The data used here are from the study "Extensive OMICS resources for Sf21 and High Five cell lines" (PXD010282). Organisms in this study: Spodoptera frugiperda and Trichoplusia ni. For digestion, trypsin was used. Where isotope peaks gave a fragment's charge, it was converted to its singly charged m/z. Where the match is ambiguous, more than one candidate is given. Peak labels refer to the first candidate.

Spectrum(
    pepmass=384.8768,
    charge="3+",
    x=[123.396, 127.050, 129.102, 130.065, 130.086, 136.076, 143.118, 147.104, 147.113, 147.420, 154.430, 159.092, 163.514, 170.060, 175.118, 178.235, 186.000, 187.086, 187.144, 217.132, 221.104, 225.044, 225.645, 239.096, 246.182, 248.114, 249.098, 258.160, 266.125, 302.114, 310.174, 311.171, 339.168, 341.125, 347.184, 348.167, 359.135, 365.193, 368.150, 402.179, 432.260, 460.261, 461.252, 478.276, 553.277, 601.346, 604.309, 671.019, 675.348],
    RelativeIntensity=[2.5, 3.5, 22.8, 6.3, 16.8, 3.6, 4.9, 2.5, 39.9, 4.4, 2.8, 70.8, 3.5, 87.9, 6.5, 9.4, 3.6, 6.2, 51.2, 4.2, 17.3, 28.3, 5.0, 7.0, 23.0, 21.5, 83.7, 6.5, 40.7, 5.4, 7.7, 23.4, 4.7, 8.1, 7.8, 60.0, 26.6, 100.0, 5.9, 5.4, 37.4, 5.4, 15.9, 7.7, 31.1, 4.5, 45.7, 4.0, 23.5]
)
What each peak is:
y1-H2O 129.102
y1-NH3 130.086
y1 147.113
immonium W 159.092
y2 246.182
b2-H2O 248.114
b2-NH3 249.098
b2 266.125
DW internal 302.114
b3-H2O 347.184
b3-NH3 348.167
GDW internal 359.135
b3 365.193
y3 432.260
b4-NH3 461.252
b4 478.276
y5 604.309
y6 675.348
Ranked matches:
* QHVLAGDWVK (prob. 99%)
Calculated mass: 1151.6087 Da
Error: -0.1 ppm
Explained intensity: 64%
Residues whose order the peaks leave open: Q1-H2, G6-D7